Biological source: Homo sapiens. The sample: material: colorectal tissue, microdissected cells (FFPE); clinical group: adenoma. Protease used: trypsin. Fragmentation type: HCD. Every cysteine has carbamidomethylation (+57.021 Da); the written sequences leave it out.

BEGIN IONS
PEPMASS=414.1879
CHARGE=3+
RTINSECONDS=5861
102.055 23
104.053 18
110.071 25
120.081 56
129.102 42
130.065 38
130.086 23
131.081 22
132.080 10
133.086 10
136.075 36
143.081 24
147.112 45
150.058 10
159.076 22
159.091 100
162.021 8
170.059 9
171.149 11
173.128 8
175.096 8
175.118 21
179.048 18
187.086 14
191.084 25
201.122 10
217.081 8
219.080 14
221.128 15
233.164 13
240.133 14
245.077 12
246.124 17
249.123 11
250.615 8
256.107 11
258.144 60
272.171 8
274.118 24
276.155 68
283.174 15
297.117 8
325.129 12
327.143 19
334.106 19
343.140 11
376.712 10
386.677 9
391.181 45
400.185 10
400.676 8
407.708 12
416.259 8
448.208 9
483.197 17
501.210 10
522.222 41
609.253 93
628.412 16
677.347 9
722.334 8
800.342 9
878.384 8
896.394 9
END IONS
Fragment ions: 147.112 y1; 276.155 y2; 391.181 y3; 522.222 y4; 609.253 y5; 722.334 y6; 896.394 y8; 159.076 b2; 129.102 y1-H2O; 130.086 y1-NH3; 258.144 y2-H2O; 187.086 y3-H2O++; 878.384 y8-H2O; 327.143 b3-H2O; 501.210 b5-H2O; 131.081 a2; 173.128 int(SL-CO); 191.084 int(SM-CO); 201.122 int(SL); 217.081 int(DE-CO); 219.080 int(SM); 245.077 int(DE); 246.124 int(SW-CO); 256.107 int(SW-H2O); 274.118 int(SW); 334.106 int(SMD); 102.055 Imm-E; 104.053 Imm-M; 159.091 Imm-W
Sequence: ASWSSLSMDEK [firm]
Mass error: -1.8 ppm; Cleavages seen: 8 of 10; Protein match: Cytochrome c oxidase subunit 4 isoform 1, mitochondrial (COX4I1, P13073); Taxon: Homo sapiens; Measured neutral mass: 1239.542 Da; Residues the ladder does not order: A1-S2